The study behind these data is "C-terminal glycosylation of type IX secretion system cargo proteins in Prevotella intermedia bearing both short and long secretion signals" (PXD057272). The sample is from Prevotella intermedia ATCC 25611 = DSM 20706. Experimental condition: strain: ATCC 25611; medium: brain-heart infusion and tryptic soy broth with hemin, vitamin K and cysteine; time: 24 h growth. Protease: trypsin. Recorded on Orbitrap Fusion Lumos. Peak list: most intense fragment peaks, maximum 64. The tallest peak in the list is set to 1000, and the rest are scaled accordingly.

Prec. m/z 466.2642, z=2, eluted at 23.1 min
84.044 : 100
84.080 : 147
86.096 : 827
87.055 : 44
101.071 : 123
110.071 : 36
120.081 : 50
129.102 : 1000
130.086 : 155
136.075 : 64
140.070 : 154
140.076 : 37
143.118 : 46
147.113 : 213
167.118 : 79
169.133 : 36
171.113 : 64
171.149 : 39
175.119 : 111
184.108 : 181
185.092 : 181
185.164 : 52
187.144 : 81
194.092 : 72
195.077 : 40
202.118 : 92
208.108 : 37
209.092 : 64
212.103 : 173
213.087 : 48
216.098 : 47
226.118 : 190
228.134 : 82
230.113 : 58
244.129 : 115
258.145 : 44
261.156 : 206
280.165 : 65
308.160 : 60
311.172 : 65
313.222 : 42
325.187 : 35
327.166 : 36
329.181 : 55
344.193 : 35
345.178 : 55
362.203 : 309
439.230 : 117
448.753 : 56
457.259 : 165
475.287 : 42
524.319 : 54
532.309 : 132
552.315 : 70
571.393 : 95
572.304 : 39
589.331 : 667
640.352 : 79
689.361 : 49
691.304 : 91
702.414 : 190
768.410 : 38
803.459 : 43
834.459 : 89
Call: QTIGGITNK
Posterior probability: 0.99
Modified residues: none | Elemental formula: C39H70N12O14 | Bond coverage: 8 of 8 | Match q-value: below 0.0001 | Protein: Outer membrane protein beta-barrel domain-containing protein (CTM62_11425, A0A2D3L9X3) | Protein positions: 132-140 | Taxon: Prevotella intermedia | Observed mass: 930.514 Da
Annotated peaks:
147.113 → y1
261.156 → y2
362.203 → y3
475.287 → y4
532.309 → y5
589.331 → y6
702.414 → y7
803.459 → y8
230.113 → b2
129.102 → y1-H2O
130.086 → y1-NH3
244.129 → y2-NH3
344.193 → y3-H2O
345.178 → y3-NH3
258.145 → y5-NH3^2+
572.304 → y6-NH3
212.103 → b2-H2O
213.087 → b2-NH3
325.187 → b3-H2O
439.230 → b5-H2O
552.315 → b6-H2O
101.071 → a1
202.118 → a2
457.259 → parent-H2O^2+
143.118 → internal-IG-CO
171.113 → internal-IG
216.098 → internal-TN
228.134 → internal-IGG
311.172 → internal-ITN-H2O
329.181 → internal-ITN
84.044 → imm Q-NH3
84.080 → imm K-NH3
86.096 → imm L/I
87.055 → imm N